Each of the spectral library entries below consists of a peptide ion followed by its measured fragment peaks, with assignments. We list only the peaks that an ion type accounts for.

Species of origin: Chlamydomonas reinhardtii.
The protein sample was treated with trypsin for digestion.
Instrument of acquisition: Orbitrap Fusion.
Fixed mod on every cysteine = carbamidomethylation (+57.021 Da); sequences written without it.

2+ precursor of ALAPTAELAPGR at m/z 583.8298
86.096   11 imm(L/I);
157.133   53 a2;
185.128   84 b2;
329.193   46 y3;
400.231   49 y4;
456.249   48 y9^2+;
513.312   45 y5;
642.353   34 y6;
713.392   48 y7;
814.435   53 y8;
911.490   100 y9
Confidence: almost certain

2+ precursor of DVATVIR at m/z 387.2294
72.081   19 imm(V);
86.097   3 imm(L/I);
88.040   3 a1;
173.092   2 int AT;
175.119   12 y1;
187.107   100 a2;
201.123   2 int TV;
215.102   22 b2;
254.149   4 int VAT-H2O;
271.176   8 y2-NH3;
272.161   2 int VAT;
286.138   3 b3;
288.201   4 y2;
370.244   2 y3-NH3;
488.318   15 y4;
541.344   7 y5-H2O;
559.354   53 y5
Confidence: highly likely

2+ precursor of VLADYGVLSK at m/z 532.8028
86.097   83 imm(L/I);
185.165   100 a2;
213.159   34 b2;
234.145   17 y2;
347.229   26 y3;
666.380   18 y6;
781.407   13 y7;
852.443   63 y8;
965.531   9 y9
Confidence: almost certain